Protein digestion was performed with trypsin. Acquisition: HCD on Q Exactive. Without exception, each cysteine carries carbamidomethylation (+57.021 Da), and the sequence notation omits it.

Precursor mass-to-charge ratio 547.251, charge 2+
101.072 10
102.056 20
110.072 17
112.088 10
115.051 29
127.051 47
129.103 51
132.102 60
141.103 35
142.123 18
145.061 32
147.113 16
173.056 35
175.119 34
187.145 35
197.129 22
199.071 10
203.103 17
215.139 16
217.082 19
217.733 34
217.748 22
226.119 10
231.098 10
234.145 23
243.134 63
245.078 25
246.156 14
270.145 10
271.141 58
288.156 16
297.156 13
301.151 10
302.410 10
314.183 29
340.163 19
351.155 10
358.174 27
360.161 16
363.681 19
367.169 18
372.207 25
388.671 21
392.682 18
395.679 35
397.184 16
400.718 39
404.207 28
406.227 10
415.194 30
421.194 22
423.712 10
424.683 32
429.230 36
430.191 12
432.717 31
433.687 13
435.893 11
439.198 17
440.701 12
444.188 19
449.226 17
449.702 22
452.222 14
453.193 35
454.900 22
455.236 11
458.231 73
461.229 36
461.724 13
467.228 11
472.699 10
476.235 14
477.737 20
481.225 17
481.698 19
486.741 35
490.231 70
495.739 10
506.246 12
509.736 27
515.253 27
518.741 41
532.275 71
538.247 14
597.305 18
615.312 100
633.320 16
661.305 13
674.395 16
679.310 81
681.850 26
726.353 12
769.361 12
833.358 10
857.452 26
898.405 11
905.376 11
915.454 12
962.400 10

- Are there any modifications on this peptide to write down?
  Yes, report a diglycine remnant of ubiquitin on K3 and oxidation on M4.

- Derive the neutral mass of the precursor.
  The m/z less the proton mass (1.00728), all multiplied by 2, is 1092.487 Da.

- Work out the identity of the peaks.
  imm. E 102.056 | imm. R-NH3 112.088 | y1 132.102 | a2 145.061 | b2 173.056 | y2-H2O 243.134 | b5-NH3²⁺ 351.155 | b3-H2O 397.184 | b3 415.194 | y6-CH4SO²⁺ 429.230 | y6-H2O²⁺ 452.222 | y6²⁺ 461.229 | b7-H2O²⁺ 472.699 | y7-CH4SO²⁺ 486.741 | y7-H2O²⁺ 509.736 | y4-NH3 515.253 | y7²⁺ 518.741 | y4 532.275 | prec-H2O²⁺ 538.247 | y5-CH4SO 615.312 | y5-H2O 661.305 | y5 679.310 | b6-CH4SO 769.361 | b6 833.358 | y6-CH4SO 857.452 | b7-CH4SO 898.405 | b7 962.400

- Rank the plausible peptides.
  GDK[GG]M[Oxidation]RDEL
Match confidence: very strong

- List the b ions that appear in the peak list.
  b2, b3, b6 and b7.

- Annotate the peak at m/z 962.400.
  The ion observed at m/z 962.400 is b7. It represents the first 7 residues (GDKMRDE), charge 1+.

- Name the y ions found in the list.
  y1, y4, y5, y6 and y7.